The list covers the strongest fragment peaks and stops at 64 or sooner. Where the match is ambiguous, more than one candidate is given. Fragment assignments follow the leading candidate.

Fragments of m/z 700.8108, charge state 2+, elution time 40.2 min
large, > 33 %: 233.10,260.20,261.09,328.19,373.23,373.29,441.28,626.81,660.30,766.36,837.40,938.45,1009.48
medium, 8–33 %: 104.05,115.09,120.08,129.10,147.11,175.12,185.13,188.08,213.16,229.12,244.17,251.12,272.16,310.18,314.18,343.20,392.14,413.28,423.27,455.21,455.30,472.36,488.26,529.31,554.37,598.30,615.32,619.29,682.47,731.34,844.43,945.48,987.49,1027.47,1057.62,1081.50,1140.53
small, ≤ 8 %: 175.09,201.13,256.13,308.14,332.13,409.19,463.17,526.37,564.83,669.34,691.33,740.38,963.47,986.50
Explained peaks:
175.12	y1 +R
619.29	y5
766.36	y6 +F
837.40	y7 +A
938.45	y8 +T
1009.48	y9 +A
1140.53	y10 +M
261.09	b2 +ME
392.14	b3 +M
463.17	b4 +A
233.10	a2
332.13	internal EMA
104.05	imm(M)
120.08	imm(F)
Possible peptides: {"MEMATAFNNSER": "secure"}
Precursor error: +15.0 ppm
Share of listed intensity explained: 31%
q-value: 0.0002
Neutral mass: 1399.607 Da

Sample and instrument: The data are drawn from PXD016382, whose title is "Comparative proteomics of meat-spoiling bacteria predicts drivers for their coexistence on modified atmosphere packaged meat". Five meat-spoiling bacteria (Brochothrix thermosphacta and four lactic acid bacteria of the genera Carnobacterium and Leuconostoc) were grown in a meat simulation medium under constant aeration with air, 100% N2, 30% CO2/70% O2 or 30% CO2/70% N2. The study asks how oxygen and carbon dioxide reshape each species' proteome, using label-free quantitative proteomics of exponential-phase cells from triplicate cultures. Sample conditions: material: bacterial cells; medium: meat simulation medium; time: exponential growth phase. Peptides were generated by digestion with trypsin. The instrument in this experiment was Q Exactive HF-X; ions were fragmented by HCD.